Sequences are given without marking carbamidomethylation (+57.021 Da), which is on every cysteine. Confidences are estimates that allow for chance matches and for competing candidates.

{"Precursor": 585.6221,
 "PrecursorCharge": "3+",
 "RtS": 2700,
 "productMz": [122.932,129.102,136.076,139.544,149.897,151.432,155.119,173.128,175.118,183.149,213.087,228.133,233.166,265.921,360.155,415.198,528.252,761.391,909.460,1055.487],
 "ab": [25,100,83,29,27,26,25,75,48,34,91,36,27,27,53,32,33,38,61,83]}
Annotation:
y1 175.12
y6 2+ 415.20
y8 1055.49
y8 2+ 528.25
b2 228.13
int. PDF 360.16
imm. Y 136.08
Best candidate: LNPDFLPEHEYPQR
Estimated confidence: 0.90
Formula: C80H115N21O24 | Calculated monoisotopic mass: 1753.8424 Da | Mass error: +1.2 ppm | Explained intensity: 39% | Backbone bonds with an ion: 4 of 13 | Species: Aspergillus brasiliensis | Neutral mass: 1753.844 Da | Residues the ladder does not order: L1-N2, P3-L6, P7-E8, H9-Q13

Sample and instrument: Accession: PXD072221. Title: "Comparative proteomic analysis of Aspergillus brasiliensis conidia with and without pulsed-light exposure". The sample analysed here came from Aspergillus brasiliensis CBS 101740. Proteins briefly migrated in SDS-PAGE, excised as a single band, cysteines alkylated, trypsin digested; label-free LC-MS/MS on a Q Exactive HF. The sample: strain: CBS 101740; material: conidia; treatment: pulsed light; dose: 1.24 J/cm2. Proteolysis: trypsin. The instrument was Q Exactive HF.